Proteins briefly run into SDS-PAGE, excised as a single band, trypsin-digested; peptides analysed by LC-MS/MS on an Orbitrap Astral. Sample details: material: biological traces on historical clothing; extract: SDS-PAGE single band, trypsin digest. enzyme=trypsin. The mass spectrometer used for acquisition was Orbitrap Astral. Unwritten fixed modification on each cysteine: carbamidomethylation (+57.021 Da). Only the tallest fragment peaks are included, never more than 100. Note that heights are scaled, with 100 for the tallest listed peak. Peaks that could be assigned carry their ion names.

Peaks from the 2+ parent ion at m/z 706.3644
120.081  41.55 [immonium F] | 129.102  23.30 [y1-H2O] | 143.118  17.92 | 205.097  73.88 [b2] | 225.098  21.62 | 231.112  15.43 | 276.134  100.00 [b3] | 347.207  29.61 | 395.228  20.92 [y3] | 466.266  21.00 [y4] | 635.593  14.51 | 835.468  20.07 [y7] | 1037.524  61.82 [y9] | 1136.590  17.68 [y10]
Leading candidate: FGAVSDQLQATFK
Reliability: 0.99
Chemical formula: C64H98N16O20; Monoisotopic mass: 1410.7143 Da; Precursor error: -0.1 ppm; Share of listed intensity explained: 79%; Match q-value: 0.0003; Measured neutral mass: 1410.714 Da; Stretches of unproven order: F1-G2, S5-D6, Q7-Q9, T11-K13